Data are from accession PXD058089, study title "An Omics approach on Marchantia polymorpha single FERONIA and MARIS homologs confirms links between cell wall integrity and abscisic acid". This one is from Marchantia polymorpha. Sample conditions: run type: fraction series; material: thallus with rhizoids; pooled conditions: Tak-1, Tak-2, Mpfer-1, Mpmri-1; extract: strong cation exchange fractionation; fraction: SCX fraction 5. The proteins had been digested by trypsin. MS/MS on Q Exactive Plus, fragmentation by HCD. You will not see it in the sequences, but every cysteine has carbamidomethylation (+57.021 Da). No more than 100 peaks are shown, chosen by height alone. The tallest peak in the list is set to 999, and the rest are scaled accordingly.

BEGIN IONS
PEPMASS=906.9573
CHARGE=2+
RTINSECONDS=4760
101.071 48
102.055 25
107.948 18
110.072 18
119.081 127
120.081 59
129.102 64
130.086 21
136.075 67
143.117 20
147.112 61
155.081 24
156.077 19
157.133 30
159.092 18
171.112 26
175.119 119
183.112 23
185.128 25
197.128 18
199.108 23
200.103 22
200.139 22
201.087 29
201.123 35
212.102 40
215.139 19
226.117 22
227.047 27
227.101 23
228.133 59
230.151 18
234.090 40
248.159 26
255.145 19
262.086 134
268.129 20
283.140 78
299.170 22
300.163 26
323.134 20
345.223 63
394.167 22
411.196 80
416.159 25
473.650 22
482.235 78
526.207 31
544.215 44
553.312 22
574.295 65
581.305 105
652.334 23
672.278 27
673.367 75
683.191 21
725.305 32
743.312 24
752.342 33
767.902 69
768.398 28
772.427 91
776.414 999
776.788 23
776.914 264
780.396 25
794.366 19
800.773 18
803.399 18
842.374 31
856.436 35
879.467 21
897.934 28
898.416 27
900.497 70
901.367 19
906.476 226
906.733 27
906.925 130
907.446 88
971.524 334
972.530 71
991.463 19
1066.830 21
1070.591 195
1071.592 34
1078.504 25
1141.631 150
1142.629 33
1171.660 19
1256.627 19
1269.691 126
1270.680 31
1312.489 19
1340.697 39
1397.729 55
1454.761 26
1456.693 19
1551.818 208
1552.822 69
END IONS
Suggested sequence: TCPGGAQAVAQVVNDAVR
P(correct): 99%
Modifications: only the fixed ones | Elemental formula: C74H125N25O26S | Monoisotopic mass: 1811.8948 Da | Intensity explained: 67% | Cleavages seen: 14 of 17 | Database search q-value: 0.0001 | Measured neutral mass: 1811.900 Da | Order not fixed by the main ion series: G5-A6, N14-D15, A16-V17
Peak identities:
175.119: y1
345.223: y3
574.295: y5
673.367: y6
772.427: y7
900.497: y8
971.524: y9
1070.591: y10
1141.631: y11
1269.691: y12
1397.729: y14
1454.761: y15
1551.818: y16
776.414: y16++
856.436: y17++
262.086: b2
416.159: b4
544.215: b6
672.278: b7
743.312: b8
842.374: b9
767.902: y16-NH3++
526.207: b6-H2O
725.305: b8-H2O
234.090: a2
897.934: p-H2O++
143.117: internal AV-CO
155.081: internal PG
171.112: internal AV
200.103: internal AQ
200.139: internal QV-CO
212.102: internal PGG
228.133: internal QV
283.140: internal PGGA
299.170: internal QAV
411.196: internal PGGAQ
482.235: internal PGGAQA
101.071: imm. Q
768.398: y16-NH3++ M+1
776.914: y16++ M+1
972.530: y9 M+1
1071.592: y10 M+1
1142.629: y11 M+1
1552.822: y16 M+1